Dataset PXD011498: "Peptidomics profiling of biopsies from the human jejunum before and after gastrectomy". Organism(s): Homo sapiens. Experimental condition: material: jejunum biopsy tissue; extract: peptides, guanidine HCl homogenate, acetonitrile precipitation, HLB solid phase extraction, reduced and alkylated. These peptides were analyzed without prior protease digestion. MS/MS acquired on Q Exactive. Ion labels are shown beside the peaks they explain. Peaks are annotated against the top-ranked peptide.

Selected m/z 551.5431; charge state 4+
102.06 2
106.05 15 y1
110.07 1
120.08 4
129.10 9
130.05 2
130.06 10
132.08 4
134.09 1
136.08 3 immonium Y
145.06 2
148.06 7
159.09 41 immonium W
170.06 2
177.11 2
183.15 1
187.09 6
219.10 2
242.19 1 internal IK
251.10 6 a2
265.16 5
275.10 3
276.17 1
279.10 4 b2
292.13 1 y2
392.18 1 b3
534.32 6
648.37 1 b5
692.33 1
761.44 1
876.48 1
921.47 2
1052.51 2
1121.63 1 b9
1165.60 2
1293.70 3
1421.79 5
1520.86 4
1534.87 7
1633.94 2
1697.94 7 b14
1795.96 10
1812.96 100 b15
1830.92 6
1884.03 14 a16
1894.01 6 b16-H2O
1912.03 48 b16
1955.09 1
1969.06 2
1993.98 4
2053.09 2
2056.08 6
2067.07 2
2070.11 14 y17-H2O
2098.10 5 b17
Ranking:
  DYIKKLMTKGRYSLDVWS 0.90
Formula: C101H159N25O28S
Error: -3.4 ppm
Share of listed intensity explained: 67%
Bonds covered: 8 of 17
From protein: NADPH--cytochrome P450 reductase (POR, P16435)
Protein positions: 660-677
Protein's organism: Homo sapiens